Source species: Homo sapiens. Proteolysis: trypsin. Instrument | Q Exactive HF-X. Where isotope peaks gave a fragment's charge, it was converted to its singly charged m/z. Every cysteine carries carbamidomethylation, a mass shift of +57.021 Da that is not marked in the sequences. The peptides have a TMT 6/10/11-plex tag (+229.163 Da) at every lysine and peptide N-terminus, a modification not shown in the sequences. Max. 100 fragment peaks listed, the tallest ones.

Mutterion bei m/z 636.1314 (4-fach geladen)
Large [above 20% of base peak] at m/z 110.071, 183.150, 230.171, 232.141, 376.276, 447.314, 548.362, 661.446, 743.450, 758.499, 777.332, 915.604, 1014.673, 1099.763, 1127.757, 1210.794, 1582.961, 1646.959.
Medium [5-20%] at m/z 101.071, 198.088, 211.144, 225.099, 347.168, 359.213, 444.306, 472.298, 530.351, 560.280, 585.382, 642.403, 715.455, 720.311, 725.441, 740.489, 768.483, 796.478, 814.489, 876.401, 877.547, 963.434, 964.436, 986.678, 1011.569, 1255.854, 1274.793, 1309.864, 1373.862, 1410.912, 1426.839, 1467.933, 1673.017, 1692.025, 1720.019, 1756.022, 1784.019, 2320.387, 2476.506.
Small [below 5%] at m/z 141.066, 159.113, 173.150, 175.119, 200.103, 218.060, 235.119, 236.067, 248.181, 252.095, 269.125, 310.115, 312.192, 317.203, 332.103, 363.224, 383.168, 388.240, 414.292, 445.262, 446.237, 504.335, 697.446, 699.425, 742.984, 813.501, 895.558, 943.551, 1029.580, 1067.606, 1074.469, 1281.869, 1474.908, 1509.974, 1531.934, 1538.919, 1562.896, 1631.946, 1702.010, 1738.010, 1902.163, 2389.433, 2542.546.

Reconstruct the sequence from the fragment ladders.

Given a precursor m/z of 636.1314 and a charge of 4+, the neutral mass equals 2540.496 Da.

y series read C-terminus first; origin at water plus a proton (19.018):
y1 376.276: +357.258 = K(+229.16)
y2 447.314: +71.038 = A
y3 548.362: +101.048 = T
y4 661.446: +113.084 = L/I
y5 758.499: +97.053 = P
y6 895.558: +137.059 = H
y8 1067.606: +172.048 = possibly D + G
Last y -> MH+ (whole peptide): 1473.90 = unidentified residues

b series from the N-terminal end, starting value H+ (1.007):
b1 317.203: +316.196 = S with the terminal +229.16
b2 388.240: +71.037 = A
b3 445.262: +57.022 = G
b5 915.604: +470.342 = possibly K(+229.16) + L/I
b6 1014.673: +99.069 = V
b7 1127.757: +113.084 = L/I
b8 1274.793: +147.036 = M(+15.99)
b9 1373.862: +99.069 = V
b10 1474.908: +101.046 = T
b11 1531.934: +57.026 = G
b12 1646.959: +115.025 = D
b13 1784.019: +137.060 = H

So far the sequence reads SAG<470.342>VLM[Oxidation]VTGDHPLTAK, with masses in place of the unread parts. L = Leu or Ile.

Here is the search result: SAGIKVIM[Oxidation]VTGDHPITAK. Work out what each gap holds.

470.342: IK[TMT6plex], 470.342 by calculation
Its calculated mass is 2540.497 Da, and the precursor gives 2540.496.

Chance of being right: 99%
Annotated peaks: 1582.961 = b12-CH4SO | 548.362 = y3 | 110.071 = imm H | 758.499 = y5 | 183.150 = internal PI-CO | 1127.757 = b7 | 230.171 = cleaved tag | 1014.673 = b6 | 447.314 = y2 | 1646.959 = b12 | 1099.763 = a7 | 376.276 = y1 | 1210.794 = b8-CH4SO | 661.446 = y4 | 915.604 = b5 | 1720.019 = b13-CH4SO | 986.678 = a6 | 1274.793 = b8 | 1309.864 = b9-CH4SO | 211.144 = internal PI | 1756.022 = a13 | 1410.912 = b10-CH4SO | 877.547 = y6-H2O | 740.489 = y5-H2O | 530.351 = y3-H2O | 1784.019 = b13 | 1373.862 = b9 | 1467.933 = b11-CH4SO | 1474.908 = b10 | 317.203 = b1 | 312.192 = internal PIT | 445.262 = b3 | 235.119 = internal HP | 388.240 = b2 | 895.558 = y6 | 1067.606 = y8 | 1531.934 = b11 | 310.115 = internal GDH